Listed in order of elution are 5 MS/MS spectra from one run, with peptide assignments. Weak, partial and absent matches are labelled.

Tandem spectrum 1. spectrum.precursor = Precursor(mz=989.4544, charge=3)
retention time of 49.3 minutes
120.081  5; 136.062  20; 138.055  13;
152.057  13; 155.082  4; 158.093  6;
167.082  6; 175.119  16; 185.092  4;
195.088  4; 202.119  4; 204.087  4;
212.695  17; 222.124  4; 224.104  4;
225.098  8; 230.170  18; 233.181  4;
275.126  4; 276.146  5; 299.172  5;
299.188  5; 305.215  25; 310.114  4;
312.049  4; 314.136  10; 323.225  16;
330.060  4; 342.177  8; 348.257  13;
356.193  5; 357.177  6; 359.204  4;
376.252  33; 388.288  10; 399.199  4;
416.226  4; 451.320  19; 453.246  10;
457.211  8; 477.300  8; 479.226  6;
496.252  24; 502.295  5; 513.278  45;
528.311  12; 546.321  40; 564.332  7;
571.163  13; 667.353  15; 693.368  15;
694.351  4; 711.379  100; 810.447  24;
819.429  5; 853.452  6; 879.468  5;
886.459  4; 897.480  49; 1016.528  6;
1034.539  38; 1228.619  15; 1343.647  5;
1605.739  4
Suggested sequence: (tmtpro)-ATSPSS(ph)SVSGDFDDGHHSVPTPGPSR isolated at M+1
Estimated confidence: long shot
Also possible: (tmtpro)-ATSPS(ph)SSVSGDFDDGHHSVPTPGPSR isolated at M+1, long shot; (tmtpro)-ATSPSSS(ph)VSGDFDDGHHSVPTPGPSR isolated at M+1, long shot; (tmtpro)-ATS(ph)PSSSVSGDFDDGHHSVPTPGPSR isolated at M+1, long shot
Protein match: Protein polybromo-1 (Pbrm1, Q8BSQ9)
Observed mass: 2965.341 Da (M+1 peak)
Annotation (top candidate):
120.081  5 <immonium F>; 136.062  20 <?>; 138.055  13 <?>;
152.057  13 <?>; 155.082  4 <int(PG)>; 158.093  6 <y(1)-17>;
167.082  6 <int(SP-18)>; 175.119  16 <y(1)>; 185.092  4 <int(SP)>;
195.088  4 <int(GH)>; 202.119  4 <?>; 204.087  4 <?>;
212.695  17 <?>; 222.124  4 <?>; 224.104  4 <?>;
225.098  8 <int(HS)>; 230.170  18 <?>; 233.181  4 <?>;
275.126  4 <int(HH)>; 276.146  5 <?>; 299.172  5 <?>;
299.188  5 <?>; 305.215  25 <tag ion>; 310.114  4 <int(DGH)>;
312.049  4 <?>; 314.136  10 <?>; 323.225  16 <?>;
330.060  4 <?>; 342.177  8 <y(3)-17>; 348.257  13 <a(1)>;
356.193  5 <y(7)^2+>; 357.177  6 <?>; 359.204  4 <y(3)>;
376.252  33 <b(1)>; 388.288  10 <?>; 399.199  4 <y(4)-17>;
416.226  4 <y(4)>; 451.320  19 <?>; 453.246  10 <?>;
457.211  8 <?>; 477.300  8 <b(2)>; 479.226  6 <?>;
496.252  24 <y(5)-17>; 502.295  5 <?>; 513.278  45 <y(5)>;
528.311  12 <?>; 546.321  40 <b(3)-18>; 564.332  7 <b(3)>;
571.163  13 <?>; 667.353  15 <?>; 693.368  15 <y(7)-18>;
694.351  4 <y(7)-17>; 711.379  100 <y(7)>; 810.447  24 <y(8)>;
819.429  5 <?>; 853.452  6 <?>; 879.468  5 <y(9)-18>;
886.459  4 <?>; 897.480  49 <y(9)>; 1016.528  6 <y(10)-18>;
1034.539  38 <y(10)>; 1228.619  15 <y(12)>; 1343.647  5 <y(13)>;
1605.739  4 <y(15)>

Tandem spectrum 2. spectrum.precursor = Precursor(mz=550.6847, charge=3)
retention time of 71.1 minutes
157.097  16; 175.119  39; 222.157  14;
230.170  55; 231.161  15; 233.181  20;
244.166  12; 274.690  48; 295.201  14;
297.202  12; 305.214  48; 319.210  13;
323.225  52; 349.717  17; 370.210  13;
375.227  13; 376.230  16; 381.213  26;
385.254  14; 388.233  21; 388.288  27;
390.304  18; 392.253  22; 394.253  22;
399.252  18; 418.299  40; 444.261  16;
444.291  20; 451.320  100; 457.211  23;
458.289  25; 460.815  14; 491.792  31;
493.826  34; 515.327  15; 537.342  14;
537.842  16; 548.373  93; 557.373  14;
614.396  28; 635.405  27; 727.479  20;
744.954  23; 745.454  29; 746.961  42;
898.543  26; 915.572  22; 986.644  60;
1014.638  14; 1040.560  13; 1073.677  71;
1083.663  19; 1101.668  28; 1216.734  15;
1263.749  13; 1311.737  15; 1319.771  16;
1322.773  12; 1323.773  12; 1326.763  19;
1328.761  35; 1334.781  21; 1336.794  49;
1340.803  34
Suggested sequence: (tmtpro)-IRGINGVSPK(tmtpro) isolated at M+1
Estimated confidence: near certain
Bond coverage: 5 of 9
Protein match: Large ribosomal subunit protein uL30 (Rpl7, P14148)
Observed mass: 1649.032 Da (M+1 peak)
Stretches of unproven order: R2-G6
Annotation:
157.097  16 <?>; 175.119  39 <?>; 222.157  14 <?>;
230.170  55 <?>; 231.161  15 <?>; 233.181  20 <?>;
244.166  12 <?>; 274.690  48 <y(2)^2+>; 295.201  14 <?>;
297.202  12 <?>; 305.214  48 <tag ion>; 319.210  13 <?>;
323.225  52 <?>; 349.717  17 <?>; 370.210  13 <?>;
375.227  13 <?>; 376.230  16 <?>; 381.213  26 <?>;
385.254  14 <?>; 388.233  21 <?>; 388.288  27 <?>;
390.304  18 <a(1)>; 392.253  22 <?>; 394.253  22 <?>;
399.252  18 <?>; 418.299  40 <b(1)>; 444.261  16 <?>;
444.291  20 <?>; 451.320  100 <y(1)>; 457.211  23 <?>;
458.289  25 <b(6)^2+>; 460.815  14 <?>; 491.792  31 <?>;
493.826  34 <?>; 515.327  15 <?>; 537.342  14 <?>;
537.842  16 <?>; 548.373  93 <y(2)>; 557.373  14 <b(2)-17>;
614.396  28 <b(3)-17>; 635.405  27 <y(3)>; 727.479  20 <b(4)-17>;
744.954  23 <?>; 745.454  29 <?>; 746.961  42 <?>;
898.543  26 <b(6)-17>; 915.572  22 <b(6)>; 986.644  60 <a(7)>;
1014.638  14 <b(7)>; 1040.560  13 <?>; 1073.677  71 <a(8)>;
1083.663  19 <b(8)-18>; 1101.668  28 <b(8)>; 1216.734  15 <?>;
1263.749  13 <?>; 1311.737  15 <?>; 1319.771  16 <?>;
1322.773  12 <?>; 1323.773  12 <?>; 1326.763  19 <?>;
1328.761  35 <?>; 1334.781  21 <?>; 1336.794  49 <?>;
1340.803  34 <?>

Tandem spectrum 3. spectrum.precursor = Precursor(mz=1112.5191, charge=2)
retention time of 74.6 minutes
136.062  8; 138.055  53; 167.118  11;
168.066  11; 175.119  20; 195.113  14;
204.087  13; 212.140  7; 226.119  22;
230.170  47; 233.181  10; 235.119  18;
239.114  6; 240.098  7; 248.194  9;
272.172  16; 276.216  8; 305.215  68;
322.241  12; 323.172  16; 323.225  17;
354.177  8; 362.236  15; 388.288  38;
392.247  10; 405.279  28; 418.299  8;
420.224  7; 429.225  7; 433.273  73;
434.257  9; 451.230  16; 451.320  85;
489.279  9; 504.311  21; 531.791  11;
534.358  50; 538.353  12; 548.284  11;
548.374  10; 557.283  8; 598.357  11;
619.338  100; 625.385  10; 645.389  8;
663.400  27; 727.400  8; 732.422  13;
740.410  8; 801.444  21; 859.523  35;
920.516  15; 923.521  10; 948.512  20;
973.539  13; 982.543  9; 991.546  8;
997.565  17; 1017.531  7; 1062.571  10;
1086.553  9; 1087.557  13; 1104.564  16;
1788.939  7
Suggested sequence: (tmtpro)-QADLS(ph)FSS(ph)PVEM(ox)K(tmtpro) isolated at M+1
Estimated confidence: likely
Also possible: (tmtpro)-QADLSFS(ph)S(ph)PVEM(ox)K(tmtpro) isolated at M+1, long shot; (tmtpro)-QADLS(ph)FS(ph)SPVEM(ox)K(tmtpro) isolated at M+1, long shot
Protein match: Heterogeneous nuclear ribonucleoproteins C1/C2 (Hnrnpc, Q9Z204)
Observed mass: 2223.024 Da (M+1 peak)
Annotation (top candidate):
136.062  8 <?>; 138.055  53 <?>; 167.118  11 <?>;
168.066  11 <?>; 175.119  20 <?>; 195.113  14 <?>;
204.087  13 <?>; 212.140  7 <?>; 226.119  22 <?>;
230.170  47 <?>; 233.181  10 <?>; 235.119  18 <?>;
239.114  6 <?>; 240.098  7 <?>; 248.194  9 <?>;
272.172  16 <?>; 276.216  8 <?>; 305.215  68 <tag ion>;
322.241  12 <?>; 323.172  16 <?>; 323.225  17 <?>;
354.177  8 <?>; 362.236  15 <?>; 388.288  38 <?>;
392.247  10 <?>; 405.279  28 <a(1)>; 418.299  8 <?>;
420.224  7 <?>; 429.225  7 <?>; 433.273  73 <b(1)>;
434.257  9 <?>; 451.230  16 <?>; 451.320  85 <y(1)>;
489.279  9 <?>; 504.311  21 <b(2)>; 531.791  11 <?>;
534.358  50 <y(2)-64>; 538.353  12 <?>; 548.284  11 <?>;
548.374  10 <?>; 557.283  8 <?>; 598.357  11 <y(2)>;
619.338  100 <b(3)>; 625.385  10 <?>; 645.389  8 <?>;
663.400  27 <y(3)-64>; 727.400  8 <y(3)>; 732.422  13 <b(4)>;
740.410  8 <?>; 801.444  21 <b(5)-98>; 859.523  35 <y(5)-64>;
920.516  15 <?>; 923.521  10 <y(5)>; 948.512  20 <b(6)-98>;
973.539  13 <?>; 982.543  9 <?>; 991.546  8 <?>;
997.565  17 <?>; 1017.531  7 <?>; 1062.571  10 <?>;
1086.553  9 <?>; 1087.557  13 <?>; 1104.564  16 <?>;
1788.939  7 <?>

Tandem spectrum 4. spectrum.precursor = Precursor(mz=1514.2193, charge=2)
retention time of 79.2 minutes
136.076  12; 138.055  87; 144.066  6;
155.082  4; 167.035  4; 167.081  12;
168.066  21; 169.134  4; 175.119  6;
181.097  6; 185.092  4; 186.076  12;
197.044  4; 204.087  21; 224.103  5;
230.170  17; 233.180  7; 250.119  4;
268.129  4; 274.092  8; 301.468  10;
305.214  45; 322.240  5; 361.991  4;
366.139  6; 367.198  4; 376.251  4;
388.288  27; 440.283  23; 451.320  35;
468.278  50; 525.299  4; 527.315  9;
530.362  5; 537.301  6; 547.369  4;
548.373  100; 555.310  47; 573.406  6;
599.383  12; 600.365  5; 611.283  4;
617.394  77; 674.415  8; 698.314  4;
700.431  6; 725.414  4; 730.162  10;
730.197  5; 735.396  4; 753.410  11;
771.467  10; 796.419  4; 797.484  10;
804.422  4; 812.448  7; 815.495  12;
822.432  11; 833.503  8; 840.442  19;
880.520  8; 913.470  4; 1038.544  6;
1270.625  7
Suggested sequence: (tmtpro)-YSPTSPTYS(ph)PTSPVYTPTS(ph)PK(tmtpro) isolated at M+1
Estimated confidence: toss-up
Also possible: (tmtpro)-YSPTSPTYSPTS(ph)PVYTPTS(ph)PK(tmtpro) isolated at M+1, long shot; (tmtpro)-YSPTSPTYSPTSPVYT(ph)PTS(ph)PK(tmtpro) isolated at M+1, long shot; (tmtpro)-YSPTSPTYSPT(ph)SPVYTPTS(ph)PK(tmtpro) isolated at M+1, long shot
Protein match: DNA-directed RNA polymerase II subunit RPB1 (Polr2a, P08775)
Observed mass: 3026.424 Da (M+1 peak)
Annotation (top candidate):
136.076  12 <immonium Y>; 138.055  87 <?>; 144.066  6 <?>;
155.082  4 <?>; 167.035  4 <?>; 167.081  12 <int(SP-18)>;
168.066  21 <?>; 169.134  4 <?>; 175.119  6 <?>;
181.097  6 <?>; 185.092  4 <int(SP)>; 186.076  12 <?>;
197.044  4 <?>; 204.087  21 <?>; 224.103  5 <?>;
230.170  17 <?>; 233.180  7 <?>; 250.119  4 <?>;
268.129  4 <?>; 274.092  8 <?>; 301.468  10 <?>;
305.214  45 <tag ion>; 322.240  5 <?>; 361.991  4 <?>;
366.139  6 <?>; 367.198  4 <?>; 376.251  4 <?>;
388.288  27 <?>; 440.283  23 <a(1)>; 451.320  35 <y(1)>;
468.278  50 <b(1)>; 525.299  4 <?>; 527.315  9 <a(2)>;
530.362  5 <y(2)-18>; 537.301  6 <b(2)-18>; 547.369  4 <?>;
548.373  100 <y(2)>; 555.310  47 <b(2)>; 573.406  6 <?>;
599.383  12 <?>; 600.365  5 <?>; 611.283  4 <?>;
617.394  77 <y(3)-98>; 674.415  8 <?>; 698.314  4 <?>;
700.431  6 <?>; 725.414  4 <a(4)>; 730.162  10 <?>;
730.197  5 <?>; 735.396  4 <b(4)-18>; 753.410  11 <b(4)>;
771.467  10 <?>; 796.419  4 <?>; 797.484  10 <?>;
804.422  4 <?>; 812.448  7 <a(5)>; 815.495  12 <y(5)-98>;
822.432  11 <b(5)-18>; 833.503  8 <?>; 840.442  19 <b(5)>;
880.520  8 <?>; 913.470  4 <y(5)>; 1038.544  6 <b(7)>;
1270.625  7 <b(9)-98>

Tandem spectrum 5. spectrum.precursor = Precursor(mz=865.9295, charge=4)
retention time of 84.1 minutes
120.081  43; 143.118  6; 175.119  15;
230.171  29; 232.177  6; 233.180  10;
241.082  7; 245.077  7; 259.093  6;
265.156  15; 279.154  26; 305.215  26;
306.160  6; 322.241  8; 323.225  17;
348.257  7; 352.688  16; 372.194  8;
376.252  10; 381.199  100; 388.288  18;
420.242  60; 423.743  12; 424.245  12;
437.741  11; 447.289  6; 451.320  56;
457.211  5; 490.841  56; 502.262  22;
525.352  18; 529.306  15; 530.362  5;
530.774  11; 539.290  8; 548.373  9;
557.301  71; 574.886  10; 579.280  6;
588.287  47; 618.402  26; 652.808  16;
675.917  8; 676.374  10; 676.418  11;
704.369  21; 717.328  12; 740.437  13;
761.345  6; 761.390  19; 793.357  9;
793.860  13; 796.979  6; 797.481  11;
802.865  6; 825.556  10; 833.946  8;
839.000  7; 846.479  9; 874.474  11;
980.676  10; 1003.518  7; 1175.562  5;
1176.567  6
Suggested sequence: (tmtpro)-DHFGLEGDEESTM(ox)LEDSVS(ph)PK(tmtpro)K(tmtpro) isolated at M+2
Estimated confidence: near certain
Bond coverage: 12 of 21
Protein match: Talin-1 (Tln1, P26039)
Observed mass: 3459.689 Da (M+2 peak)
Stretches of unproven order: S11-S19, P20-K21
Annotation:
120.081  43 <immonium F>; 143.118  6 <?>; 175.119  15 <?>;
230.171  29 <?>; 232.177  6 <?>; 233.180  10 <?>;
241.082  7 <int(EE-18)>; 245.077  7 <int(DE)>; 259.093  6 <int(EE)>;
265.156  15 <?>; 279.154  26 <b(2)^2+>; 305.215  26 <tag ion>;
306.160  6 <?>; 322.241  8 <?>; 323.225  17 <?>;
348.257  7 <?>; 352.688  16 <b(3)^2+>; 372.194  8 <b(4)-18^2+>;
376.252  10 <?>; 381.199  100 <b(4)^2+>; 388.288  18 <?>;
420.242  60 <b(1)>; 423.743  12 <?>; 424.245  12 <?>;
437.741  11 <b(5)^2+>; 447.289  6 <?>; 451.320  56 <y(1)>;
457.211  5 <?>; 490.841  56 <y(3)^2+>; 502.262  22 <b(6)^2+>;
525.352  18 <y(4)-98^2+>; 529.306  15 <a(2)>; 530.362  5 <int(PK(tmtpro))>;
530.774  11 <b(7)^2+>; 539.290  8 <b(2)-18>; 548.373  9 <?>;
557.301  71 <b(2)>; 574.886  10 <y(5)-98^2+>; 579.280  6 <b(8)-18^2+>;
588.287  47 <b(8)^2+>; 618.402  26 <y(6)-98^2+>; 652.808  16 <b(9)^2+>;
675.917  8 <y(7)-98^2+>; 676.374  10 <a(3)>; 676.418  11 <y(7)-98^2+ isotope>;
704.369  21 <b(3)>; 717.328  12 <b(10)^2+>; 740.437  13 <y(8)-98^2+>;
761.345  6 <?>; 761.390  19 <b(4)>; 793.357  9 <?>;
793.860  13 <?>; 796.979  6 <y(9)-98^2+>; 797.481  11 <y(9)-98^2+ isotope>;
802.865  6 <?>; 825.556  10 <?>; 833.946  8 <?>;
839.000  7 <?>; 846.479  9 <a(5)>; 874.474  11 <b(5)>;
980.676  10 <y(3)>; 1003.518  7 <b(6)>; 1175.562  5 <b(8)>;
1176.567  6 <b(8) isotope>

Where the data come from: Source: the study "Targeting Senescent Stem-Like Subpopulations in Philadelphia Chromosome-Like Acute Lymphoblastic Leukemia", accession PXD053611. Sample source (organism): Mus musculus. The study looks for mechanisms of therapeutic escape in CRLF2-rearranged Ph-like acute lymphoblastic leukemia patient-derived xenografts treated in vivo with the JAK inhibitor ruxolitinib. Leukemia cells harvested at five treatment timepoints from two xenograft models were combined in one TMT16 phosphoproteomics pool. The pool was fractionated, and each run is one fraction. Cells were lysed, digested, desalted and labelled with TMT16, then pooled. The pool was separated by high-pH HPLC into 40 fractions concatenated to 20. Phosphopeptides were enriched with TiO2 and analysed on a Q Exactive HF. Recorded for this sample: run type: fraction series; material: leukemia cells from xenograft; health: CRLF2-rearranged Ph-like B-cell acute lymphoblastic leukemia; treatment: ruxolitinib in vivo; extract: TiO2 phosphopeptide enrichment; mixed channels: ruxolitinib 0, 3, 7, 28, 56 days in two xenograft models; fraction: 18. Cleaved with trypsin. Mass spectrometer Q Exactive HF, fragmentation HCD.